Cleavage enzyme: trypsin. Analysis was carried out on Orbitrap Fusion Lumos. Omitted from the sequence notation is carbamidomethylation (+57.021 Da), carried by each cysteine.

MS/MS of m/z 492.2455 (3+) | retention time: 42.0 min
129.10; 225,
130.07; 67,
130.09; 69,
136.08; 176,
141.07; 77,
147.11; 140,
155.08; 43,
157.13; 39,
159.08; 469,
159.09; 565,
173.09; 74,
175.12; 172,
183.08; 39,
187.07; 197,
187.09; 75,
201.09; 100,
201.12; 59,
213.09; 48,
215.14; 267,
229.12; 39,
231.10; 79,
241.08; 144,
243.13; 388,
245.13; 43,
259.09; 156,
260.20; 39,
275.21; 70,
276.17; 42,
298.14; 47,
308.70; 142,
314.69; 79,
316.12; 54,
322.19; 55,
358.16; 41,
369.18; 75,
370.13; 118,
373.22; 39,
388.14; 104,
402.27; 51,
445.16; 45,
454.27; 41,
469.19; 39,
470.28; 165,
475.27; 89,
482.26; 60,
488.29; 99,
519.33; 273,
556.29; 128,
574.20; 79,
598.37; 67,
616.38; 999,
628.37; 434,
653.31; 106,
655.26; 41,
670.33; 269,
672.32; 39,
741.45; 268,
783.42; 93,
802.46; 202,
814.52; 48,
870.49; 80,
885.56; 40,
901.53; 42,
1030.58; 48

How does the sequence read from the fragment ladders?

Neutral mass 1473.715 Da (precursor m/z 492.2455, 3+).

For the y series, read from the C-terminus and start from water plus a proton (19.018):
y1 147.11: +128.09 = K
y2 275.21: +128.10 = K
y4 519.33: +244.12 = a gap that fits F + P, or L/I + M (order open)
y5 616.38: +97.05 = P
y6 802.46: +186.08 = W
y7 901.53: +99.07 = V
y8 1030.58: +129.05 = E
Last y ion to MH+: 444.14 = residues not identified by this step

b ladder, read from the N-terminal end, beginning with a proton (1.007):
b ion 187.07: +186.06 = a gap that fits W, or A + D, or E + G (order open)
b ion 316.12: +129.05 = E
b ion 445.16: +129.04 = E
b ion 574.20: +129.04 = E

Combined: [186.06]EEEVWP[244.12]KK. These steps give only the mass of each gap.

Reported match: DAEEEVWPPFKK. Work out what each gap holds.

DA weighs 186.064, for the gap of 186.06.
PF weighs 244.121, for the gap of 244.12.
The whole peptide comes to 1473.714 Da, against 1473.715 measured.

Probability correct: 99%
Peak assignments: 129.10 (y1-H2O) | 130.09 (y1-NH3) | 147.11 (y1) | 159.08 (a2) | 159.09 (immonium W) | 173.09 (int AE-CO) | 183.08 (int AE-H2O) | 187.07 (b2) | 201.09 (int AE) | 201.12 (int EV-CO) | 229.12 (int EV) | 231.10 (int EE-CO) | 241.08 (int EE-H2O) | 245.13 (int PF) | 259.09 (int EE) | 275.21 (y2) | 276.17 (int FK) | 308.70 (y5++) | 316.12 (b3) | 358.16 (int EEV) | 370.13 (int EEE-H2O) | 373.22 (int PFK) | 388.14 (int EEE) | 445.16 (b4) | 470.28 (int PPFK) | 519.33 (y4) | 574.20 (b5) | 616.38 (y5) | 655.26 (b6-H2O) | 802.46 (y6) | 901.53 (y7) | 1030.58 (y8)